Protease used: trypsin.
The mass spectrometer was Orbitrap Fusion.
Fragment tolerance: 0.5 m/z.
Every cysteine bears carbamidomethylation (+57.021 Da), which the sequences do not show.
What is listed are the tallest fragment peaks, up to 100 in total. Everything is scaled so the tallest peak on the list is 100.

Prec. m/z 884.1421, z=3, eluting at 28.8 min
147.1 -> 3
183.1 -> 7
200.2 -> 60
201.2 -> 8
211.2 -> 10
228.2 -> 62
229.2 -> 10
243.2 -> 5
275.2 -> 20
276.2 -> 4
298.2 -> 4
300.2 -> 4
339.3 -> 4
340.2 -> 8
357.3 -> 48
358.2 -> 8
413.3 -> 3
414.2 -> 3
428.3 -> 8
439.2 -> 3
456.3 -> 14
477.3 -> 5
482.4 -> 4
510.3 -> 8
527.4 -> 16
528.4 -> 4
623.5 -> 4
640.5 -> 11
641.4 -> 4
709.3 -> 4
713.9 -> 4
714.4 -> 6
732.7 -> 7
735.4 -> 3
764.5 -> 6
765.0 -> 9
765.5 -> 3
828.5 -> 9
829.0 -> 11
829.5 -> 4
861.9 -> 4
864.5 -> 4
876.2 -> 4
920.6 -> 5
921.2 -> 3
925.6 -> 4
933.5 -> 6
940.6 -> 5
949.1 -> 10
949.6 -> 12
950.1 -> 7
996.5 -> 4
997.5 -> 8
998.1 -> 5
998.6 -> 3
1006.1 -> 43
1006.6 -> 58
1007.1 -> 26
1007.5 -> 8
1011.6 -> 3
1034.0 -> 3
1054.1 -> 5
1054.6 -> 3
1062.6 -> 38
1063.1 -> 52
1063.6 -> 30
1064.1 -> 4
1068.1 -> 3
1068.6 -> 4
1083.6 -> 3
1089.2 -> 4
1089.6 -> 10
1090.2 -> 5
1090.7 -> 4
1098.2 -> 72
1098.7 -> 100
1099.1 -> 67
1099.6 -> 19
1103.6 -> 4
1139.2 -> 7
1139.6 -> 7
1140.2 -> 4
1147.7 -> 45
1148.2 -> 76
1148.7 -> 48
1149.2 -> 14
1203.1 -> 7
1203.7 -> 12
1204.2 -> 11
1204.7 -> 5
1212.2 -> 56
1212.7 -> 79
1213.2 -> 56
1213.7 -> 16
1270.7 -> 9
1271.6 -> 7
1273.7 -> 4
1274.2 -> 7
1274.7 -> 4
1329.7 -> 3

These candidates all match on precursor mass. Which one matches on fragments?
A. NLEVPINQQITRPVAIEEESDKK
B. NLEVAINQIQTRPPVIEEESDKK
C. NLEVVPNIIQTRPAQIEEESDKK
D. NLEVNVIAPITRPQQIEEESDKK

B, which is NLEVAINQIQTRPPVIEEESDKK. Ion types: b and y; matched: 12 for A, 20 for B, 14 for C and 14 for D.

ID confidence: 0.99
Annotation:
147.1,y1+
275.2,y2+
477.3,y4+
735.4,y6+
1270.7,y11+
713.9,y12++
764.5,y13++
949.1,y16++
1006.1,y17++
1062.6,y18++
1098.2,y19++
1147.7,y20++
1212.2,y21++
228.2,b2+
357.3,b3+
456.3,b4+
527.4,b5+
640.5,b6+
211.2,b2-NH3+
339.3,b3-H2O+
439.2,b4-NH3+
200.2,a2+
828.5,y14++ or b15-H2O++
358.2,b3+ 13C
528.4,b5+ 13C
641.4,b6+ 13C
1271.6,y11+ 13C